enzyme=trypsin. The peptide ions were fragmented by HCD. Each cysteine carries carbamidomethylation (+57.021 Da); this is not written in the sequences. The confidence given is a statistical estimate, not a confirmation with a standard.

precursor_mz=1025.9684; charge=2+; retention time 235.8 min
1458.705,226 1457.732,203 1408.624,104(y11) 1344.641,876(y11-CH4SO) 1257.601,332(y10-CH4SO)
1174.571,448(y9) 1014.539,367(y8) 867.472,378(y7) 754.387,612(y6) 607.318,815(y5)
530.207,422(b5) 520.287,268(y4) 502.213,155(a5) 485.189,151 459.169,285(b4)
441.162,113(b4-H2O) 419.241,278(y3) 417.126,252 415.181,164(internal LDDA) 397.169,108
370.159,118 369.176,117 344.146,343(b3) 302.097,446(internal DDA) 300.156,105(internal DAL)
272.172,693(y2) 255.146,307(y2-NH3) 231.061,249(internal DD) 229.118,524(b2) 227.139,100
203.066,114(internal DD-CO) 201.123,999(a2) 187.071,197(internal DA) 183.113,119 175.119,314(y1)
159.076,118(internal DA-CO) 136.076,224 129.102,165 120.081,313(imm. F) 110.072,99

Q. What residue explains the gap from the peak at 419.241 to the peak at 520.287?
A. The gap amounts to 101.046; the matching residue is threonine (T) at residue mass 101.048.

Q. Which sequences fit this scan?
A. DLDDALSM(ox)CFLFSTFPR (confidence 99%)

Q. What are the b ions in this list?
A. b2, b3, b4 and b5.

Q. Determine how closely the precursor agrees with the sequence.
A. Compared with the calculated m/z (1025.9661), the error amounts to +2.3 ppm.